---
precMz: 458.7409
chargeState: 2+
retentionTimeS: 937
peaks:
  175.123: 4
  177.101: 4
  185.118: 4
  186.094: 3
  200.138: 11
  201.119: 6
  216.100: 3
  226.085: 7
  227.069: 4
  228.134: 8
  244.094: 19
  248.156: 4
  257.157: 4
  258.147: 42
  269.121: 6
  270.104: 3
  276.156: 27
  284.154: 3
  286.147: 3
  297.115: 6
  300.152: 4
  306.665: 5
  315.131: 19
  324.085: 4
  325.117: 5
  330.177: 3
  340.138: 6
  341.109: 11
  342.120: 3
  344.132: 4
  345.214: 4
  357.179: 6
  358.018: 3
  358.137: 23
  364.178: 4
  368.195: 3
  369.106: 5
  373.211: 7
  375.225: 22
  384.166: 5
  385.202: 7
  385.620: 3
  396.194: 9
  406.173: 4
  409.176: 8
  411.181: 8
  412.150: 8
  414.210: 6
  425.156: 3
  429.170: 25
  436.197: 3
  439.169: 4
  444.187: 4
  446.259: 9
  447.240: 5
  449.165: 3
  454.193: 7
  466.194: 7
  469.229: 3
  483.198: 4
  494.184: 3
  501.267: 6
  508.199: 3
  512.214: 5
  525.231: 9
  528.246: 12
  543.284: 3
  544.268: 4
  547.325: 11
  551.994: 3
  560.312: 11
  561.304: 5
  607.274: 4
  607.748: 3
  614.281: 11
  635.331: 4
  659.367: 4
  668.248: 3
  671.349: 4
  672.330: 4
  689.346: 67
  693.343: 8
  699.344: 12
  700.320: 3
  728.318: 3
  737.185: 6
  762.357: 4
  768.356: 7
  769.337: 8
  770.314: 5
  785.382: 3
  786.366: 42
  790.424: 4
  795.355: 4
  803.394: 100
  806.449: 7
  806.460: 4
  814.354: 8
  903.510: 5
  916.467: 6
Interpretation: LNENAVEK
ID confidence: 0.99
Elemental formula: C38H65N11O15; Precursor error: +1.2 ppm; Intensity explained: 52%; Cleavages seen: 6 of 7; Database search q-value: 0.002; Neutral mass: 915.467 Da
Matched peaks: a2+ at 200.138, int(NE-CO) at 216.100, int(NE-H2O) at 226.085, b2+ at 228.134, int(NE) at 244.094, y2-H2O+ at 258.147, y2+ at 276.156, int(ENA) at 315.131, b3+ at 357.179, int(NEN) at 358.137, y3+ at 375.225, y4+ at 446.259, b4-NH3+ at 454.193, b5-NH3+ at 525.231, y5-NH3+ at 543.284, y5+ at 560.312, y6-H2O+ at 671.349, y6-NH3+ at 672.330, y6+ at 689.346, y7-H2O+ at 785.382, y7-NH3+ at 786.366, y7+ at 803.394

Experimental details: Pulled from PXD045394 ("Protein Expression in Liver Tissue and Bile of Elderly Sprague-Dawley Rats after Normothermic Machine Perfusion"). Biological source: Rattus norvegicus. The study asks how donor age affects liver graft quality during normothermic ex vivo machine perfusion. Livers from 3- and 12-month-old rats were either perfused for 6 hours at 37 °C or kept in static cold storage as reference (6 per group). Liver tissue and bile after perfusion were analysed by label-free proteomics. Experimental condition: strain: Sprague-Dawley; material: liver tissue. Proteolytic enzyme: trypsin. Run on impact II.